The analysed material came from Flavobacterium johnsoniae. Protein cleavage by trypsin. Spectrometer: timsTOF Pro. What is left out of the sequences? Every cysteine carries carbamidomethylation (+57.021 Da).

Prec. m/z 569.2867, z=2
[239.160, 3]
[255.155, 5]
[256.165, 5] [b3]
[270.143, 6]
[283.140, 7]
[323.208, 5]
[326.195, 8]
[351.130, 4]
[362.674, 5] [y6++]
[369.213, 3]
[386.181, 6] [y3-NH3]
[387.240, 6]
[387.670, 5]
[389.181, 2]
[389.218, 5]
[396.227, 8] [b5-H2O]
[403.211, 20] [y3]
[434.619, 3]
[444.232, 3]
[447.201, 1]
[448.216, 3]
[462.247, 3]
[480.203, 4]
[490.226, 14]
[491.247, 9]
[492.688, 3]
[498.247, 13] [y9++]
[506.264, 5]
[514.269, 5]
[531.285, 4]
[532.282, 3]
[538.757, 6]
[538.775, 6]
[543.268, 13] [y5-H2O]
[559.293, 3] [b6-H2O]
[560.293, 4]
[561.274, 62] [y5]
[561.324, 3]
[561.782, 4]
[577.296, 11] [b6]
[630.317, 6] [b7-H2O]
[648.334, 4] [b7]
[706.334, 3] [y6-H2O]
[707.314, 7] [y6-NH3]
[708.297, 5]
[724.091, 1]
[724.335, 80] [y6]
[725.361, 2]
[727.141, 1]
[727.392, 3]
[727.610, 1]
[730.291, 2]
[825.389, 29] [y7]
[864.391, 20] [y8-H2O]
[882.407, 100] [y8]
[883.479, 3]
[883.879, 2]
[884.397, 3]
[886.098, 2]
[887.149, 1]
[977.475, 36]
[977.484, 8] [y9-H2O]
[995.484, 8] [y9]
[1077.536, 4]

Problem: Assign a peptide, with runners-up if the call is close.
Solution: AALGTYASNNR
How sure: almost certain
Alternative assignments: none

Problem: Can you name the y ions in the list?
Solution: y3, y5, y6, y7, y8 and y9.

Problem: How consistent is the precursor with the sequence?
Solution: The m/z calculates to 569.2860, so the error is +1.2 ppm.